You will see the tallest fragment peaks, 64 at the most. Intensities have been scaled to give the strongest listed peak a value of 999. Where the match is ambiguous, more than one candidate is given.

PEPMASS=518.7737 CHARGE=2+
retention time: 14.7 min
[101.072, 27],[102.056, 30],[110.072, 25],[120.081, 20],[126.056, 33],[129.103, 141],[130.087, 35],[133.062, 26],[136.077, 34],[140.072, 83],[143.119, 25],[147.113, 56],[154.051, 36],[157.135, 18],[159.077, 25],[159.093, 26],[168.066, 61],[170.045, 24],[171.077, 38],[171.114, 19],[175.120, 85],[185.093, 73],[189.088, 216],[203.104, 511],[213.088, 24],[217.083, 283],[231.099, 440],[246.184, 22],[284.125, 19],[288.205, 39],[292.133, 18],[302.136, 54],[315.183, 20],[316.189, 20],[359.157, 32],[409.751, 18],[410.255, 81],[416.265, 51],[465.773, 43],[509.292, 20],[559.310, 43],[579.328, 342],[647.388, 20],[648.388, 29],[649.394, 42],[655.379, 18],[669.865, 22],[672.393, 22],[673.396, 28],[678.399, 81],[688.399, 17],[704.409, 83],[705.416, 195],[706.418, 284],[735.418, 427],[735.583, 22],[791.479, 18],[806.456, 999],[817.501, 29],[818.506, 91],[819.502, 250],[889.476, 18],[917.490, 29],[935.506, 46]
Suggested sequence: TEAGVYQIR, probability 90%
Source protein: GIY-YIG nuclease superfamily (DEACI_1956, A0A8S0WGY0)
Position in protein: 333-341
Protein's organism: Acididesulfobacillus acetoxydans
Order not shown by the fragments: none
Fragment matches:
* 806.456 = y7
* 203.104 = a2
* 231.099 = b2
* 735.418 = y6
* 579.328 = y4
* 175.120 = y1
* 678.399 = y5
* 302.136 = b3
* 416.265 = y3
* 935.506 = y8
* 288.205 = y2
* 136.077 = imm. Y
* 359.157 = b4
* 102.056 = imm. E
* 917.490 = y8-H2O
* 101.072 = imm. Q
* 213.088 = b2-H2O
* 284.125 = b3-H2O
* 292.133 = internal YQ

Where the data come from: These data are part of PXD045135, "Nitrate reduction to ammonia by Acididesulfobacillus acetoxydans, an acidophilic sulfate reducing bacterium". Organism(s): Acididesulfobacillus acetoxydans. The protease used was trypsin. Acquired on Orbitrap Exploris 480 with HCD.